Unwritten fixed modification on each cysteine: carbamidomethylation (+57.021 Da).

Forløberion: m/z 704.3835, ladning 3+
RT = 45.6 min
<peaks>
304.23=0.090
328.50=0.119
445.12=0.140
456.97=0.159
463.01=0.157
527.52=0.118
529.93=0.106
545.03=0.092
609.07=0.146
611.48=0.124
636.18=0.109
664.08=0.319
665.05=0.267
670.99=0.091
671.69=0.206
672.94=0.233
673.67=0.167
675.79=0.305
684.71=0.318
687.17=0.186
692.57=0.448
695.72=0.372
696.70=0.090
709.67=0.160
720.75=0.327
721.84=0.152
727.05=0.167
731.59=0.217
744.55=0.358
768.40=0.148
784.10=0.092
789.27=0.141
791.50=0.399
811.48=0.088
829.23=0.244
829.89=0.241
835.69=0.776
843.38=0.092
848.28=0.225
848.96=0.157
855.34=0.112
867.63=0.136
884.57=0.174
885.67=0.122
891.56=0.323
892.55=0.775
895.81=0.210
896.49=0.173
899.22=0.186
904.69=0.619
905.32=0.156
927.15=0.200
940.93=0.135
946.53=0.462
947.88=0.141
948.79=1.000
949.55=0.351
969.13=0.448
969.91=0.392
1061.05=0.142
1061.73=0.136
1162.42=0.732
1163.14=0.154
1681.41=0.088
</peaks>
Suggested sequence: SQIINDLPLGRNMEELIR
Posterior probability: 99%
Modifications: none
Molecular formula: C90H155N27O29S
Explained intensity: 28%
Cleavages seen: 9 of 17
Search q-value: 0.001
Precursor neutral mass: 2110.129 Da
Residues the ladder does not order: N5-D6, P8-R11, N12-M13, E15-I17
Identified fragments:
<peaks>
304.23=0.090 [?]
328.50=0.119 [?]
445.12=0.140 [?]
456.97=0.159 [?]
463.01=0.157 [?]
527.52=0.118 [?]
529.93=0.106 [?]
545.03=0.092 [?]
609.07=0.146 [?]
611.48=0.124 [?]
636.18=0.109 [?]
664.08=0.319 [y11(2+)]
665.05=0.267 [?]
670.99=0.091 [?]
671.69=0.206 [?]
672.94=0.233 [?]
673.67=0.167 [?]
675.79=0.305 [y17(3+)]
684.71=0.318 [?]
687.17=0.186 [?]
692.57=0.448 [?]
695.72=0.372 [?]
696.70=0.090 [?]
709.67=0.160 [?]
720.75=0.327 [y12(2+)]
721.84=0.152 [?]
727.05=0.167 [b13(2+)]
731.59=0.217 [?]
744.55=0.358 [?]
768.40=0.148 [?]
784.10=0.092 [?]
789.27=0.141 [?]
791.50=0.399 [b14(2+)]
811.48=0.088 [?]
829.23=0.244 [?]
829.89=0.241 [?]
835.69=0.776 [y14(2+)]
843.38=0.092 [?]
848.28=0.225 [?]
848.96=0.157 [?]
855.34=0.112 [?]
867.63=0.136 [?]
884.57=0.174 [?]
885.67=0.122 [?]
891.56=0.323 [?]
892.55=0.775 [?]
895.81=0.210 [?]
896.49=0.173 [?]
899.22=0.186 [?]
904.69=0.619 [y7]
905.32=0.156 [?]
927.15=0.200 [?]
940.93=0.135 [?]
946.53=0.462 [?]
947.88=0.141 [?]
948.79=1.000 [y16(2+)]
949.55=0.351 [?]
969.13=0.448 [b17(2+)]
969.91=0.392 [?]
1061.05=0.142 [?]
1061.73=0.136 [?]
1162.42=0.732 [?]
1163.14=0.154 [?]
1681.41=0.088 [?]
</peaks>

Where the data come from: Proteolysis was carried out with trypsin. For these measurements the instrument was LTQ Orbitrap and fragmentation was done by CID. Low-resolution MS/MS; allow 0.5 m/z on fragment masses.